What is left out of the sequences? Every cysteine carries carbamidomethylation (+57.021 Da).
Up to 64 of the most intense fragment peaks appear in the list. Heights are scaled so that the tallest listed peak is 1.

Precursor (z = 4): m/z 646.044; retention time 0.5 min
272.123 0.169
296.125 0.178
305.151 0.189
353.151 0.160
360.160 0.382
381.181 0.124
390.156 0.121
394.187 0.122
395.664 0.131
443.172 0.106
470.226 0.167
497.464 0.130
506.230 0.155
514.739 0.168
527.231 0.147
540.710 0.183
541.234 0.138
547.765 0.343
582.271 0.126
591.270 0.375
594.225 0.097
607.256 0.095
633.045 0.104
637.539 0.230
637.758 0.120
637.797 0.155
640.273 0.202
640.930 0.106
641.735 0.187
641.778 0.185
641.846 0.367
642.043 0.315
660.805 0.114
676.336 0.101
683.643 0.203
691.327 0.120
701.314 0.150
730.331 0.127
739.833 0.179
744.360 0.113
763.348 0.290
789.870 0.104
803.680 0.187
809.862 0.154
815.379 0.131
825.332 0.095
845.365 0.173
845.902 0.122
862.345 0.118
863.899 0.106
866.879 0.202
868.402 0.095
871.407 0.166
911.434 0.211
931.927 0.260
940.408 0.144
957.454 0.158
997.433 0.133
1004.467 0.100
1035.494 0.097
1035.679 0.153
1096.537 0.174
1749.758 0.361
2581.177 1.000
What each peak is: 676.34 [y6], 957.45 [y9 +SGH], 547.77 [y10 2+ +H], 1749.76 [y17], 931.93 [y18 2+ +I], 815.38 [y24 3+], 591.27 [b6], 360.16 [b7 2+ +Q], 1004.47 [b10 +IGD], 940.41 [y9-NH3], 470.23 [y9-H2O 2+], 582.27 [y11-H2O 2+], 730.33 [y14-NH3 2+], 866.88 [y17-NH3 2+], 701.31 [b7-H2O], 871.41 [b9-H2O], 641.78 [p-NH3 4+], 2581.18 [p]
Proposed peptide: HGTTHGQIGDTTGHSHSGHGQSTQR
Match probability: 90%
Molecular formula: C102H157N41O39
Calculated mass: 2580.1562 Da
Explained intensity: 39%
Cleavages seen: 8 of 24
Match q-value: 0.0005
Protein match: Filaggrin-2 (FLG2, Q5D862)
Species: Homo sapiens
Residues whose order the peaks leave open: G2-G6, G9-D10, T11-S15, S17-H19, G20-R25

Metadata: Source species: Mus musculus. Sperm lysed in 6 M urea, methanol-chloroform precipitation, Rapigest, DTT reduction, iodoacetamide alkylation, in-solution trypsin digestion, C18 tip cleanup; nanoLC C18 18-min gradient on timsTOF Pro, positive mode. Proteolysis was carried out with trypsin. MS/MS acquired on timsTOF Pro.